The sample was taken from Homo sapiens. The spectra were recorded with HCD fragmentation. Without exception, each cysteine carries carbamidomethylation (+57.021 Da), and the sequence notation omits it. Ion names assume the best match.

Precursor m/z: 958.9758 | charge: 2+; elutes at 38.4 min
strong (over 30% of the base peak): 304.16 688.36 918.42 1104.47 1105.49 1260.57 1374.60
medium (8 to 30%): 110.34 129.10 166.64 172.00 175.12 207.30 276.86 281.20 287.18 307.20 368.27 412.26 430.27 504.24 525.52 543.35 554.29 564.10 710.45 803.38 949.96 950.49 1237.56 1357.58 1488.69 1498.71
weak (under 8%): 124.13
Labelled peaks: y1 +R = 175.12, y2 +E = 304.16, y4 +AE = 504.24, y6 +AL = 688.36, y7 +D = 803.38, y8 +D = 918.42, y10 +AD = 1104.47, y12 +GV = 1260.57, y13 +N = 1374.60, b4 = 430.27, b5 +I = 543.35, y13-NH3 = 1357.58, b4-H2O = 412.26, precursor-H2O^2 = 949.96, precursor-NH3^2 = 950.49
ID: KSLTINGVADDDALAEER
Confidence: 0.90
PTMs: none; Monoisotopic mass: 1915.9487 Da; Mass error: -6.1 ppm; Explained intensity: 71%; Bonds covered: 10 of 17; Protein's organism: Homo sapiens; Measured neutral mass: 1915.937 Da; Residues the ladder does not order: K1-T4, G7-V8, A9-D10, A13-L14, A15-E16